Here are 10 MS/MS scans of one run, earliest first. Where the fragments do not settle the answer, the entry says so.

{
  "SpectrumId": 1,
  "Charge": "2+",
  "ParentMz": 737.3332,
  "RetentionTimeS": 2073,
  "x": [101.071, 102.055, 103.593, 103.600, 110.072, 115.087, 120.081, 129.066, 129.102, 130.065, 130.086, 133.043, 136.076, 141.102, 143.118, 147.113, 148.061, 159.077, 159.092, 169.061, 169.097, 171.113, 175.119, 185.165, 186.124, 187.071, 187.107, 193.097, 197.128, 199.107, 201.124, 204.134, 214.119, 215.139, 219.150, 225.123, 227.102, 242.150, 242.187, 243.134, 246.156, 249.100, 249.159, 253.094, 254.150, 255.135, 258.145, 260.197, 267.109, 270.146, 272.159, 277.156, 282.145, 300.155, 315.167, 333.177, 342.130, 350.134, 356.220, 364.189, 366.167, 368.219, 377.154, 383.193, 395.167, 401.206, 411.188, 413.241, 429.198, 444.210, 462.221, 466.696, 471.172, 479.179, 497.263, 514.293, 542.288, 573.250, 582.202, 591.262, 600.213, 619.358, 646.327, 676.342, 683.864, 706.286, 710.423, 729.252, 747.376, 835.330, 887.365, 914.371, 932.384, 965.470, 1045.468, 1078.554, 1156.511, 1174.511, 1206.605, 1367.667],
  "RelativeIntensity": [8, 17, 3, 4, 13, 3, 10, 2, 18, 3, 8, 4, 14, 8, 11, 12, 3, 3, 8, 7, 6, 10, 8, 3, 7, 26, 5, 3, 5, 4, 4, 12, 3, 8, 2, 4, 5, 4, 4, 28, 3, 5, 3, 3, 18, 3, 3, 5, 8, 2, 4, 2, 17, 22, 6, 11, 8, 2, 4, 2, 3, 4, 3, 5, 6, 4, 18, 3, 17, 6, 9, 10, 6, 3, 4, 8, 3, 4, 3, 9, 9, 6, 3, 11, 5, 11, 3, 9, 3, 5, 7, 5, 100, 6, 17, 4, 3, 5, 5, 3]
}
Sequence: EGLELPEDEEE[+57.0215]K
Assignment confidence: 55%
Also possible: EGLELPEDEEEK[+57.0215] - 20%; something unlisted - 25%
Localization is not certain.
Matched peaks (first sequence):
932.384 → y7
243.134 → internal LE
187.071 → b2
300.155 → b3
129.102 → y1-H2O
411.188 → b4-H2O
102.055 → a1
429.198 → b4
282.145 → b3-H2O
1045.468 → y8
147.113 → y1
333.177 → y2
706.286 → y5
143.118 → internal GL-CO
466.696 → y7++
171.113 → internal GL
462.221 → y3
600.213 → internal PEDEE
591.262 → y4
215.139 → internal LE-CO
342.130 → internal PED
130.086 → y1-NH3
169.061 → b2-H2O
315.167 → y2-H2O
444.210 → y3-H2O
471.172 → internal PEDE
1174.511 → y9
227.102 → internal PE
835.330 → y6
914.371 → y7-H2O
272.159 → a3
356.220 → internal LEL
199.107 → internal PE-CO
573.250 → y4-H2O
401.206 → a4
225.123 → internal LE-H2O
159.077 → a2
413.241 → internal GLEL
542.288 → b5

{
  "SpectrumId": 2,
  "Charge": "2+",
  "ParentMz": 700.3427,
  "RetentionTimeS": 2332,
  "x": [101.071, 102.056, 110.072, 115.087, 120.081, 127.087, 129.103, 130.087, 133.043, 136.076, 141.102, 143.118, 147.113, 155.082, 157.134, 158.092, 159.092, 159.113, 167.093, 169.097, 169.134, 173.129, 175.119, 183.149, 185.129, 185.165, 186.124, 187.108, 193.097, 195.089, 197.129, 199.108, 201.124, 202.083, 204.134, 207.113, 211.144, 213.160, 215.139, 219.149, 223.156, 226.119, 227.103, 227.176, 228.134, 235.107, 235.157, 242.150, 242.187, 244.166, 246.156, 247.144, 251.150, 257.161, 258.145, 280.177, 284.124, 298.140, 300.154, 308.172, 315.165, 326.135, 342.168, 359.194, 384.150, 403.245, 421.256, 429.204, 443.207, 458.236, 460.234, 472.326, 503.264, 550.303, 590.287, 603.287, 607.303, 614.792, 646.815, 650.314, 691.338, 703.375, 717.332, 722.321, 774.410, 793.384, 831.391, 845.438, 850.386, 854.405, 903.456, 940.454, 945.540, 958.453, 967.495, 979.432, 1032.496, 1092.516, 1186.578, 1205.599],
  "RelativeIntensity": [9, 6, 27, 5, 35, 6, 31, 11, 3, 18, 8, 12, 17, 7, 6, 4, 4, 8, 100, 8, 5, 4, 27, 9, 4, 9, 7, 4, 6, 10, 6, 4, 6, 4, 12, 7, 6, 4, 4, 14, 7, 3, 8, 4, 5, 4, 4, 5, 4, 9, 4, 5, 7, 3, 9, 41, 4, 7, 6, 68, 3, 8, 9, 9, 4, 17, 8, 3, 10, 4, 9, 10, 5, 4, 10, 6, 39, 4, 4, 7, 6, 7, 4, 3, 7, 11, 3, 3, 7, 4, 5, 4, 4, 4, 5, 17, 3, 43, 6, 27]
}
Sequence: H[+57.0215]LIEQDFPGMR
Assignment confidence: 75%
Also possible: [+57.0215]-HLIEQDFPGMR - 15%
Localization is not certain.
Matched peaks (first sequence):
167.093 → a1
308.172 → b2
1092.516 → y9
280.177 → a2
607.303 → y5
120.081 → imm. F
175.119 → y1
1205.599 → y10
110.072 → imm. H
979.432 → y8
403.245 → b3-H2O
793.384 → b6
443.207 → y4-NH3
101.071 → imm. Q
460.234 → y4
421.256 → b3
850.386 → y7
155.082 → internal PG
691.338 → precursor-H2O++
127.087 → internal PG-CO
102.056 → imm. E
550.303 → b4
158.092 → y1-NH3
227.176 → internal LI
940.454 → b7

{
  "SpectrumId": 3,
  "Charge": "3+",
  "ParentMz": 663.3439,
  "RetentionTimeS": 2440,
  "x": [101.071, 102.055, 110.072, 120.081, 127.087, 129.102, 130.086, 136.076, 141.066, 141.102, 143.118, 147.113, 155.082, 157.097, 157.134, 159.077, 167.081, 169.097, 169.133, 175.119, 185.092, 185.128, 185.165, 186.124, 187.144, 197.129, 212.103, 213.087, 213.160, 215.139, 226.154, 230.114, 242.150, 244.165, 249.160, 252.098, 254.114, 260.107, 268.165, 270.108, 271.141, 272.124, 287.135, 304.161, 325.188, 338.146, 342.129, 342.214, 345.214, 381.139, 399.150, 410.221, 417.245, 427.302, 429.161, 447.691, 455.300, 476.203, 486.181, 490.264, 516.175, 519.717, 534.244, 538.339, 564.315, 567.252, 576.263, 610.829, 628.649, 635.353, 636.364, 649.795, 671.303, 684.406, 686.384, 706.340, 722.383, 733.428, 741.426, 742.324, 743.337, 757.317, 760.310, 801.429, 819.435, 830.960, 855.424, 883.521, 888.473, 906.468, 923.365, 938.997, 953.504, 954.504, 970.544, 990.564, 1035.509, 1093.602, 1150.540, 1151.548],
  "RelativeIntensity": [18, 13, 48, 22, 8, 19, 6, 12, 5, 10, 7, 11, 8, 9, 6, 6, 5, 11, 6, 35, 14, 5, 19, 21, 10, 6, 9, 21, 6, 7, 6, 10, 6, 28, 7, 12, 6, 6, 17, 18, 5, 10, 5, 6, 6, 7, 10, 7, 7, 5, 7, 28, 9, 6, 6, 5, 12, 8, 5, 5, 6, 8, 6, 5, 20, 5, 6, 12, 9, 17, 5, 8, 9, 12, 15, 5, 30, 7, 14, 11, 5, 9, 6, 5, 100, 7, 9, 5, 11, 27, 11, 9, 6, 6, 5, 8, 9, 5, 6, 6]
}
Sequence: [+57.0215]-VKGITQGPDESPSAFLER
Assignment confidence: 85%
Also possible: something unlisted - 15%
Matched peaks:
819.435 → y7
175.119 → y1
722.383 → y6
410.221 → y7++
906.468 → y8
120.081 → imm. F
564.315 → y4
129.102 → a1
101.071 → imm. Q
270.108 → internal GPD
268.165 → b2-NH3
635.353 → y5
741.426 → b7
102.055 → imm. E
684.406 → b6
455.300 → b4
342.129 → internal PDE
272.124 → internal SPS
1035.509 → y9
157.097 → b1
417.245 → y3
399.150 → internal GPDE
342.214 → b3
427.302 → a4
429.161 → internal PDES
325.188 → b3-NH3
254.114 → internal SPS-H2O
1151.548 → y10 13C
954.504 → b9 13C
1150.540 → y10
953.504 → b9
304.161 → y2
287.135 → y2-NH3
538.339 → b5-H2O
801.429 → y7-H2O

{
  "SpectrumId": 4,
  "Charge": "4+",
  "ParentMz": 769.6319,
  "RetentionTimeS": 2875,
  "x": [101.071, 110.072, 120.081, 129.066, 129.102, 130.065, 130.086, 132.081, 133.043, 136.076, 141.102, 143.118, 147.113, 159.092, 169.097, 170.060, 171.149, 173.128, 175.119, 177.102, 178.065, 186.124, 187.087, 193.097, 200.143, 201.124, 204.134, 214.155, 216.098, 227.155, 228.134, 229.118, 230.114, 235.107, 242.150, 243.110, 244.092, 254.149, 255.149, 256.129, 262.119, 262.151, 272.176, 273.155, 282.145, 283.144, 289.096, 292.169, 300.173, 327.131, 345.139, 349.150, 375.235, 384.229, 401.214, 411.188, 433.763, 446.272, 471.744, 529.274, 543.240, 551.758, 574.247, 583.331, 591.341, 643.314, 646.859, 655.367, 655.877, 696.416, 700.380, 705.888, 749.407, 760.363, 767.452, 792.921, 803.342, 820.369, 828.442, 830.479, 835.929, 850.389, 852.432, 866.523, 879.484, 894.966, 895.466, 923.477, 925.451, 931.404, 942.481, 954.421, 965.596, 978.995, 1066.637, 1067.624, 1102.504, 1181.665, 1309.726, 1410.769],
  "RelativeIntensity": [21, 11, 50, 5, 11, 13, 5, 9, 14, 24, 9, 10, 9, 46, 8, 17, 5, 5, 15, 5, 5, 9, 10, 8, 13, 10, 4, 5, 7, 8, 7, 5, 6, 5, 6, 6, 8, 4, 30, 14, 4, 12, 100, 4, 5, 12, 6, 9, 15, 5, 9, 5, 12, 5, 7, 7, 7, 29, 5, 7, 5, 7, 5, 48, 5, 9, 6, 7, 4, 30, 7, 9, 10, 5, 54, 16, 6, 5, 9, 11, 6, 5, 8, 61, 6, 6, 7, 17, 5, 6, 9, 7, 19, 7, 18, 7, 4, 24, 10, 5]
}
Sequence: WISK[+57.0215]QQNC[+57.0215]QGGFSSTQDTVVALHALSR
Assignment confidence: 70%
Also possible: something unlisted - 30%
Matched peaks:
272.176 → a2
866.523 → y8
767.452 → y7
120.081 → imm. F
583.331 → y5
159.092 → imm. W
696.416 → y6
446.272 → y4
1181.665 → y11
101.071 → imm. Q
965.596 → y9
1066.637 → y10
923.477 → y18++
792.921 → y15++
300.173 → b2
175.119 → y1
133.043 → imm. C(cam)
375.235 → y3
262.151 → y2
110.072 → imm. H
749.407 → y14++
1309.726 → y12
201.124 → internal IS
292.169 → y5++
828.442 → b6
942.481 → b7
345.139 → internal TQD
705.888 → y13++
244.092 → internal QD
551.758 → b8++
700.380 → b5
433.763 → y8++
895.466 → y17++ 13C
401.214 → internal SK[+57.0215]Q
978.995 → y19-NH3++
216.098 → internal QD-CO
655.367 → y12++
529.274 → internal SK[+57.0215]QQ
243.110 → internal QN
646.859 → y12-NH3++
230.114 → internal TQ
289.096 → internal C[+57.0215]Q
894.966 → y17++
591.341 → y11++
1410.769 → y13
349.150 → internal GGFS
925.451 → b7-NH3
327.131 → internal TQD-H2O
471.744 → b7++
173.128 → internal IS-CO
235.107 → internal FS
543.240 → b8-NH3++
384.229 → y7++
273.155 → internal SK[+57.0215]
1102.504 → b8
262.119 → internal GGF

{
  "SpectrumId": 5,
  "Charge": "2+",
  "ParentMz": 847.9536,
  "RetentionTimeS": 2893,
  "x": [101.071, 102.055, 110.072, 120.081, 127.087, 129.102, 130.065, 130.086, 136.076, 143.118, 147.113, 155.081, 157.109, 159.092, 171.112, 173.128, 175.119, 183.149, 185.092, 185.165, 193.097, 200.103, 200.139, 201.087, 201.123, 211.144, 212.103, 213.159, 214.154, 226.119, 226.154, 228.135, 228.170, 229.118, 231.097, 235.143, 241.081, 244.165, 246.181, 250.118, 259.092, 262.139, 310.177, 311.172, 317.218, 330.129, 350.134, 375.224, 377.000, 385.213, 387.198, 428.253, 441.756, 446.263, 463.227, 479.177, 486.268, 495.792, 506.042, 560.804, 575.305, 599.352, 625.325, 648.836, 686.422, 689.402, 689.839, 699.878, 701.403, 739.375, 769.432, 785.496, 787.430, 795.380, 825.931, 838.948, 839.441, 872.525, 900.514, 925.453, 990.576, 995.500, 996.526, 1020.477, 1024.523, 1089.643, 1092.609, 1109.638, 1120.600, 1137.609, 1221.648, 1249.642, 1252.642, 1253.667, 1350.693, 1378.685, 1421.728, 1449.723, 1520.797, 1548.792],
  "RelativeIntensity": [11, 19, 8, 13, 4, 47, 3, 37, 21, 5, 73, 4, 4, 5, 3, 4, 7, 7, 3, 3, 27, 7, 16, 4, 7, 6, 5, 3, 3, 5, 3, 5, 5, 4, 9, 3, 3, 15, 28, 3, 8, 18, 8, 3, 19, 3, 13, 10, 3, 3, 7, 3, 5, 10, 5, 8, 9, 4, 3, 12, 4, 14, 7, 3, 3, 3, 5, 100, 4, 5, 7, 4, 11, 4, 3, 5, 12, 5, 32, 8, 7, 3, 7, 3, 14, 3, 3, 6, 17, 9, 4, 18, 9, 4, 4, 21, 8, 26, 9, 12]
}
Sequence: no peptide assigned

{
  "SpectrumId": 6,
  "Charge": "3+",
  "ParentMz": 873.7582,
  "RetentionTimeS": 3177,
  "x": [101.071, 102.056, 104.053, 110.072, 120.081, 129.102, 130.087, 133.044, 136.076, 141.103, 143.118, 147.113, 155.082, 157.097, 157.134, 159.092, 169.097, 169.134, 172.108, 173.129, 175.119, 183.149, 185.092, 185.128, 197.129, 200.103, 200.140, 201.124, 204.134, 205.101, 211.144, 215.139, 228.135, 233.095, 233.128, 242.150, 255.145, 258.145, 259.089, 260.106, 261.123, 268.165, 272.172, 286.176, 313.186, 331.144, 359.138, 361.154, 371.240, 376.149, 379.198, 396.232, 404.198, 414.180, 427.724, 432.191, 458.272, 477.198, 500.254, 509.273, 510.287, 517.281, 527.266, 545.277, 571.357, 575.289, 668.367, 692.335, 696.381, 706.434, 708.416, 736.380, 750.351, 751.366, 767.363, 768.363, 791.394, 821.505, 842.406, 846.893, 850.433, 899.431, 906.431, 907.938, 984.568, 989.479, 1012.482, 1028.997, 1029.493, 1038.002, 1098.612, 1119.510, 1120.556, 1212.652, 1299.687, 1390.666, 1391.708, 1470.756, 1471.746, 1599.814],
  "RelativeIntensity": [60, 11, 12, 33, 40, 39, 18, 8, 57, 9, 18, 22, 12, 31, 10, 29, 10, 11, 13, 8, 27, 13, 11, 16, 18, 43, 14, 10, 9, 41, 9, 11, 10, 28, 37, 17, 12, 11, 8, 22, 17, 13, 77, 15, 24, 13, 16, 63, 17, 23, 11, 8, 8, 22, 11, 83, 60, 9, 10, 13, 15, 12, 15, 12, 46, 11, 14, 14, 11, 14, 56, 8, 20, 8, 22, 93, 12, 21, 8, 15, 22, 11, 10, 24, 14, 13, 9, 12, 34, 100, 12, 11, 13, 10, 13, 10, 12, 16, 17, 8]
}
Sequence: TMQALPYN[+0.9840]TQGNSNNYLHLSVPR
Assignment confidence: 85%
Also possible: TMQALPYNTQGN[+0.9840]SNNYLHLSVPR - 10%
Localization is not certain.
Matched peaks (first sequence):
1038.002 → y18++
432.191 → b4
272.172 → y2
361.154 → b3
458.272 → y4
101.071 → imm. Q
136.076 → imm. Y
708.416 → y6
571.357 → y5
200.103 → internal QA
205.101 → a2
233.128 → internal PY-CO
1029.493 → y18-NH3++
110.072 → imm. H
233.095 → b2
175.119 → y1
313.186 → internal QAL
907.938 → y16++
376.149 → internal PYN[+0.9840]
414.180 → b4-H2O
850.433 → y15++
260.106 → internal MQ
821.505 → y7
197.129 → internal VP
371.240 → y3
261.123 → internal PY
1470.756 → y13
185.128 → internal AL
527.266 → b5-H2O
286.176 → y5++
984.568 → y8
172.108 → internal QA-CO
183.149 → internal LP-CO
989.479 → y17++
1299.687 → y11
331.144 → internal MQA
104.053 → imm. M
517.281 → a5
1028.997 → y18-H2O++
791.394 → y14-NH3++
255.145 → y2-NH3
1098.612 → y9
545.277 → b5
899.431 → y16-NH3++
169.134 → internal VP-CO
157.134 → internal AL-CO
201.124 → internal LS
1212.652 → y10
211.144 → internal LP
477.198 → internal PYN[+0.9840]T
404.198 → a4
173.129 → internal LS-CO

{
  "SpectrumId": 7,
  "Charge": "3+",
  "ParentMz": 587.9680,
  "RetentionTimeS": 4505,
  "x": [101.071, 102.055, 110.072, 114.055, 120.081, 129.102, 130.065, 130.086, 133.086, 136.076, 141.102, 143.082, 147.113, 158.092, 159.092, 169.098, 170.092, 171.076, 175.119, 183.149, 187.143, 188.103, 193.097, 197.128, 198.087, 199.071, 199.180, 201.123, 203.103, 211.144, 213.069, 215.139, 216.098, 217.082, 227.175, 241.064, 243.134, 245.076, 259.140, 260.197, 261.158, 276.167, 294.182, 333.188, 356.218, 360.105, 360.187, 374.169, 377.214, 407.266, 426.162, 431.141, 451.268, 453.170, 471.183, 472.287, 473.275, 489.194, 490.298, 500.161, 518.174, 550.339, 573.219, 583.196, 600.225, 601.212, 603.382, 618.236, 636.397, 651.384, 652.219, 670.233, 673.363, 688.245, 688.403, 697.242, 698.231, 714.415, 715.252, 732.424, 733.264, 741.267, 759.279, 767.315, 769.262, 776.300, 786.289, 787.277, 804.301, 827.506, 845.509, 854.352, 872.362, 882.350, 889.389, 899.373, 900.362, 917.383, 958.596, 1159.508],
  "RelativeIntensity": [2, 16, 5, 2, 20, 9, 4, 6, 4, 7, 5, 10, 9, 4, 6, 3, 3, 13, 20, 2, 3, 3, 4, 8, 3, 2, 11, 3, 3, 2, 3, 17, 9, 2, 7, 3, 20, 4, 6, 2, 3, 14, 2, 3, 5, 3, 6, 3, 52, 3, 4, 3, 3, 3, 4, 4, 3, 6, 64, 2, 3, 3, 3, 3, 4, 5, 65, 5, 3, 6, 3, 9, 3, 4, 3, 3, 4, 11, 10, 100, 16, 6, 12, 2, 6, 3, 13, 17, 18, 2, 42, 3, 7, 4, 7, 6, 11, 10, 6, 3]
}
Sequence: [+57.0215]-GTGTDEDALIEILTTR
Assignment confidence: 70%
Also possible: something unlisted - 30%
Matched peaks:
732.424 → y6
603.382 → y5
490.298 → y4
377.214 → y3
845.509 → y7
175.119 → y1
243.134 → internal IE
804.301 → b8
215.139 → internal LT
102.055 → imm. E
733.264 → b7
276.167 → y2
786.289 → b8-H2O
714.415 → y6-H2O
199.180 → internal LI-CO
715.252 → b7-H2O
917.383 → b9
216.098 → b2
197.128 → internal LT-H2O
889.389 → a9
227.175 → internal LI
899.373 → b9-H2O
360.187 → y3-NH3
489.194 → b5
259.140 → y2-NH3
958.596 → y8
618.236 → b6
356.218 → internal LIE
158.092 → y1-NH3
471.183 → b5-H2O
245.076 → internal DE
600.225 → b6-H2O
472.287 → y4-H2O
776.300 → a8
473.275 → y4-NH3
374.169 → b4
203.103 → internal TT
360.105 → internal DED
188.103 → a2
198.087 → b2-H2O
187.143 → internal LT-CO
431.141 → internal DEDA
1159.508 → b11
217.082 → internal TD
827.506 → y7-H2O
199.071 → internal TD-H2O

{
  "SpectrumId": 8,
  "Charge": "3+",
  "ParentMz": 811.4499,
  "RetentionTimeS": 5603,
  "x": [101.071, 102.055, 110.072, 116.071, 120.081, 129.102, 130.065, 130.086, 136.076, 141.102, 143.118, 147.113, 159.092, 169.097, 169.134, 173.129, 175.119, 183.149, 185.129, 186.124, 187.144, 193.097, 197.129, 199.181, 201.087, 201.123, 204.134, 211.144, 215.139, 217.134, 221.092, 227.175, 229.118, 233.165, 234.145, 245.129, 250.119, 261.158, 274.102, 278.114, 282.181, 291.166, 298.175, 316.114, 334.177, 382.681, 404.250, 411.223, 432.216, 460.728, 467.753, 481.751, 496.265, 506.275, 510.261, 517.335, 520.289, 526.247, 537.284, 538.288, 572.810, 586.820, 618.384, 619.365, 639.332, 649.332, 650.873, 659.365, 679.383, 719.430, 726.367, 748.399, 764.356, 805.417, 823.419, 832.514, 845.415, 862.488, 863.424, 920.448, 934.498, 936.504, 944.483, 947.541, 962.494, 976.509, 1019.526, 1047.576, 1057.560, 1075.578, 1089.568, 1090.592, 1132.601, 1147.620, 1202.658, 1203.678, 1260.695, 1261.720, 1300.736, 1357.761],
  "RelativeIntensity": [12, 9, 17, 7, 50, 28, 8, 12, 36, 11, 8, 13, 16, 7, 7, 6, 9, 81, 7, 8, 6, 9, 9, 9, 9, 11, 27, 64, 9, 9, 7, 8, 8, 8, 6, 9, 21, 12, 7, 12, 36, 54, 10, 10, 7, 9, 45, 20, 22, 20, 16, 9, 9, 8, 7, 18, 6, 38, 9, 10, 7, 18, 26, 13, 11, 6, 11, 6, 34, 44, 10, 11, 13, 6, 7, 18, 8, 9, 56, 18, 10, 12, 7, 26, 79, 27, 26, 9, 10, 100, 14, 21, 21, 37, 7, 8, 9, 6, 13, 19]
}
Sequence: unassigned

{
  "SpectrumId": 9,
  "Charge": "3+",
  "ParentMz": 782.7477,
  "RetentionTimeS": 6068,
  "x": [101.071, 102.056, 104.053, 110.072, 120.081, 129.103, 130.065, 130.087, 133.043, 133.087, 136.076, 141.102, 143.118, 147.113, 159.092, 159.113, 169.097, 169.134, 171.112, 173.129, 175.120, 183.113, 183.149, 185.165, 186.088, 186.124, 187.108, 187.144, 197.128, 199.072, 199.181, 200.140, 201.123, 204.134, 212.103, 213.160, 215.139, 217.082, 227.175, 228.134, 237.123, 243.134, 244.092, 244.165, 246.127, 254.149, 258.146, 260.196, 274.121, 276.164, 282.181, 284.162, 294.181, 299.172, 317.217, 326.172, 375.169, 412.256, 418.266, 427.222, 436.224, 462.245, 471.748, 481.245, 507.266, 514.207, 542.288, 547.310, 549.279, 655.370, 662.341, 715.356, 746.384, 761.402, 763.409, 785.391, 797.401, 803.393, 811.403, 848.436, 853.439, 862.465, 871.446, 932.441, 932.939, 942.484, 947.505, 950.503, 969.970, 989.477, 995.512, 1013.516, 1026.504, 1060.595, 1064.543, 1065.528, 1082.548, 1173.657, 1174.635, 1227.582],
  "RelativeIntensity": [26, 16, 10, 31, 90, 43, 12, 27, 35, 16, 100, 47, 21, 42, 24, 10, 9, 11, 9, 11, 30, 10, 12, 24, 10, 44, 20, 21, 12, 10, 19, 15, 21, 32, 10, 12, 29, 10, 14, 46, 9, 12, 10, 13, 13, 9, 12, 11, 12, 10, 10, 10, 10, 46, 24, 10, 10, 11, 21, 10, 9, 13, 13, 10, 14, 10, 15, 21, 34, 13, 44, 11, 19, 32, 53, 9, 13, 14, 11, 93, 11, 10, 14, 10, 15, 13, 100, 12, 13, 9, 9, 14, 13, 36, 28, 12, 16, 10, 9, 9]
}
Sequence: no reliable match

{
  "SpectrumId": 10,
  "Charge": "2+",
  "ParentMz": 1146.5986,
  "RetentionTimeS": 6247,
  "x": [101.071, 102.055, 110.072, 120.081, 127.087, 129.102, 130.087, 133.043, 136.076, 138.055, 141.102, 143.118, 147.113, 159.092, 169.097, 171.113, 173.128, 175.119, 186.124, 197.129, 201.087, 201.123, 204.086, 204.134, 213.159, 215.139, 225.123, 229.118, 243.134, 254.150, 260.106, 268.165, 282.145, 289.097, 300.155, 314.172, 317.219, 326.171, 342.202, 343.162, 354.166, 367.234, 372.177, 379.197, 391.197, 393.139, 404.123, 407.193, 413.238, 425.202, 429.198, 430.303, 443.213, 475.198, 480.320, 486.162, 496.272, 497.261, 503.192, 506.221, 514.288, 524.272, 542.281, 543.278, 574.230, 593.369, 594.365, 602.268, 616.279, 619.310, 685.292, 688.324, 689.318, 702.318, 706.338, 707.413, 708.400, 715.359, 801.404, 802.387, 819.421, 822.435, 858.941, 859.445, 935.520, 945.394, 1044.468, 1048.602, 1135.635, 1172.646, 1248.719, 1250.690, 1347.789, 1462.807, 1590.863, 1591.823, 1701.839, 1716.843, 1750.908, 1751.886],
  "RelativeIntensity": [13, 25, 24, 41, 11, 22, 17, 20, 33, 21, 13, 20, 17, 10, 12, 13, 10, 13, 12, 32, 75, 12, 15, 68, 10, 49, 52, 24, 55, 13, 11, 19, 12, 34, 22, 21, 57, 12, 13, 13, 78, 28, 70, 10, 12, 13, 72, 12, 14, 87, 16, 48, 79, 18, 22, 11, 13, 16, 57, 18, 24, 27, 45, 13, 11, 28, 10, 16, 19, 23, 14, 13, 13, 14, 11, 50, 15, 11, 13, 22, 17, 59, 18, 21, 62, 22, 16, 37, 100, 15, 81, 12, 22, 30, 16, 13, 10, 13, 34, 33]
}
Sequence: not identified

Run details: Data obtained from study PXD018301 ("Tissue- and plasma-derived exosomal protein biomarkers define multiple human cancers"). The study's record names Homo sapiens and Mus musculus. Conditions of this sample: strain: 4T1 (breast cancer cell line); material: exosomes from cell culture supernatant; extract: sequential ultracentrifugation, tryptic digest. The peptides result from digestion with trypsin. The spectra were recorded with HCD fragmentation.